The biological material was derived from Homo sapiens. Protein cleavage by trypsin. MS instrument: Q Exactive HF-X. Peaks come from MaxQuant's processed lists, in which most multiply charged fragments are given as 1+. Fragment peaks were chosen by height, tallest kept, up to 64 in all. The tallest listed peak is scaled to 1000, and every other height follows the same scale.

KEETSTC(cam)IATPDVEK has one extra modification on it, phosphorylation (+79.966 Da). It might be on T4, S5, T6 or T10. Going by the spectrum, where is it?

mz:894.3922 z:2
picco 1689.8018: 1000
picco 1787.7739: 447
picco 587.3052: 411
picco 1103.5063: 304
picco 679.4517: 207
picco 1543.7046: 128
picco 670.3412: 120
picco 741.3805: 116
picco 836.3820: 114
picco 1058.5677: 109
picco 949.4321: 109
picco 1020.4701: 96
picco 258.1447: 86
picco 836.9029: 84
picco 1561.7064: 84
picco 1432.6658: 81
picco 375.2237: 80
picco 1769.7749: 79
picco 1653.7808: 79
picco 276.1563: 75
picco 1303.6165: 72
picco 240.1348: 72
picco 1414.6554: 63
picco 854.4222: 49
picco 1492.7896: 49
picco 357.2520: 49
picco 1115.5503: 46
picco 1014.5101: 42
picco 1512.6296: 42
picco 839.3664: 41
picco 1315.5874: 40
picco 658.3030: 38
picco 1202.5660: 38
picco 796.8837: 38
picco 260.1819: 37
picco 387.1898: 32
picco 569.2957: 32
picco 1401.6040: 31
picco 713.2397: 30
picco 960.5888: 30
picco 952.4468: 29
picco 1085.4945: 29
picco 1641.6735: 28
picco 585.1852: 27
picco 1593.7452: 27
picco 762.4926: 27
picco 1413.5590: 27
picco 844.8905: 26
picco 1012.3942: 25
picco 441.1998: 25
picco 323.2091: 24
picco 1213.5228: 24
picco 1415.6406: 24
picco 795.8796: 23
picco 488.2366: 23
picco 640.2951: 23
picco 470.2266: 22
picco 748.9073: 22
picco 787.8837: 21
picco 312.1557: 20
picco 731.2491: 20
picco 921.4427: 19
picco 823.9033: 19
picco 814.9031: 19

So it is T10: KEETSTC(cam)IAT(ph)PDVEK. Localization to T10 is in line with y7 at 839.3664, b8 at 949.4321 and b9 at 1020.4701; localization to T6 is not. Judged by y7 at 839.3664, b8 at 949.4321 and b9 at 1020.4701, the fit is to T10 and not to S5. The observation of y7 at 839.3664, b8 at 949.4321 and b9 at 1020.4701 is consistent with T10 and inconsistent with T4.

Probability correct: 99%
Peak assignments:
m/z 240.13: b2-H2O
m/z 258.14: b2
m/z 276.16: y2
m/z 312.16: int PDV
m/z 375.22: y3
m/z 387.19: b3
m/z 441.20: int PDVE
m/z 470.23: b4-H2O
m/z 488.24: b4
m/z 569.30: y5-H2O
m/z 587.31: y5
m/z 658.30: b6-H2O
m/z 670.34: y6-H3PO4
m/z 741.38: y7-H3PO4
m/z 839.37: y7
m/z 921.44: a8
m/z 949.43: b8
m/z 952.45: y8
m/z 1020.47: b9
m/z 1103.51: b10-H3PO4
m/z 1115.55: y10-H3PO4
m/z 1202.57: y11-H3PO4
m/z 1213.52: y10
m/z 1303.62: y12-H3PO4
m/z 1315.59: b12-H3PO4
m/z 1401.60: y12
m/z 1413.56: b12
m/z 1414.66: b13-H3PO4
m/z 1432.67: y13-H3PO4
m/z 1512.63: b13
m/z 1543.70: b14-H3PO4
m/z 1561.71: y14-H3PO4
m/z 1641.67: b14
m/z 1787.77: precursor